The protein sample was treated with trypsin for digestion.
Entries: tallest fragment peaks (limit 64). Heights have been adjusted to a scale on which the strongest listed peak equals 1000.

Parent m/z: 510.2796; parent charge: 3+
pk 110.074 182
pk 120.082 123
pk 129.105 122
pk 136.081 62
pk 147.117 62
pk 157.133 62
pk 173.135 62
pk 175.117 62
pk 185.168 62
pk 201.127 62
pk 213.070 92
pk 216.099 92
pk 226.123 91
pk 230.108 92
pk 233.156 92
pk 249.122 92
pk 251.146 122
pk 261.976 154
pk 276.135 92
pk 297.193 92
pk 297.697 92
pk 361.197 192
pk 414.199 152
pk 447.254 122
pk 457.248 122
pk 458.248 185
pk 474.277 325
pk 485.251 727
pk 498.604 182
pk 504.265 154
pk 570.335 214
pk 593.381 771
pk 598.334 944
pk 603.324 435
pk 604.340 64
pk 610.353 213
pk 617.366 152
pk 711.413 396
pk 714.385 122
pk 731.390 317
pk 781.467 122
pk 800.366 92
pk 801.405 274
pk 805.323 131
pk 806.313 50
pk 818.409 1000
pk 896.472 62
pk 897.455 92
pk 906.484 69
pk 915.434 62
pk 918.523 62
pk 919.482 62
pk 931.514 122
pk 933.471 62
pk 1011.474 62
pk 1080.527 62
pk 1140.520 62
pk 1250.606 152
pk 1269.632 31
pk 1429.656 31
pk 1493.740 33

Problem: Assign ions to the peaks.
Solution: 818.409 y(6); 598.334 b(5); 485.251 b(4); 603.324 y(4); 711.413 b(6); 474.277 y(3); 731.390 y(5); 801.405 y(6)-NH3; 570.335 a(5); 361.197 y(2); 458.248 y(11)+++; 504.265 prec-H2O+++; 414.199 b(3); 714.385 y(5)-NH3; 457.248 y(3)-NH3; 931.514 y(7); 216.099 int. SQ; 175.117 y(1); 201.127 int. LS

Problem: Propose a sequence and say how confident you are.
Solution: REQALLSQELWR, 99%